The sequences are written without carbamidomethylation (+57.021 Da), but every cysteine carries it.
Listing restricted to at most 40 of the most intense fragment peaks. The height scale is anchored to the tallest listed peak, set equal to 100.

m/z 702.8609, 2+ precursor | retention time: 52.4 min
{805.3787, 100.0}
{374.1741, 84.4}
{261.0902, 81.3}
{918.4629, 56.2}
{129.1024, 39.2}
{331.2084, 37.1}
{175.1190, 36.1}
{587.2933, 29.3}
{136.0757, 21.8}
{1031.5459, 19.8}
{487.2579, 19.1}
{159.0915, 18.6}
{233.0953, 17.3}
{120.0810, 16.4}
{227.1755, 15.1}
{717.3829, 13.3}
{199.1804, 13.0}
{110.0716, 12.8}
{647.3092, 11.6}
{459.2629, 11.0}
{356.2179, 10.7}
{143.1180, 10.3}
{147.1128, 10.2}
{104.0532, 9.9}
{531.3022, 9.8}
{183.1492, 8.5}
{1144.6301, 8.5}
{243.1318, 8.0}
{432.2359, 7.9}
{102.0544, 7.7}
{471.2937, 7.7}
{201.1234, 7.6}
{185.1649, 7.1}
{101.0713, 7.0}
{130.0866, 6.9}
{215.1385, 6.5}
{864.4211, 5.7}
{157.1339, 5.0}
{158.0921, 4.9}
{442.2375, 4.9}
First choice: MELLITGGSGDVGR
Estimated probability: 0.70
Close rivals: MEILITGGSGDVGR, probability 0.30
Peaks accounted for (first sequence): 102.0544 immonium E; 104.0532 immonium M; 158.0921 y1-NH3; 175.1190 y1; 199.1804 internal LL-CO; 215.1385 internal IT; 227.1755 internal LL; 233.0953 a2; 243.1318 internal EL; 261.0902 b2; 331.2084 y3; 356.2179 internal ELL; 374.1741 b3; 459.2629 a4; 487.2579 b4; 647.3092 y7; 805.3787 y9; 918.4629 y10; 1031.5459 y11; 1144.6301 y12

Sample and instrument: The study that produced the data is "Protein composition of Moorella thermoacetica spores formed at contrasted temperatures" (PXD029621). The sample material stems from Moorella thermoacetica ATCC 39073. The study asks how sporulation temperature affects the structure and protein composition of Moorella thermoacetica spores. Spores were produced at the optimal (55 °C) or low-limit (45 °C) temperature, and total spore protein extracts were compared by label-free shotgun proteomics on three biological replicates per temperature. Cleavage enzyme: trypsin. Instrument = Exactive Plus; fragmentation = HCD.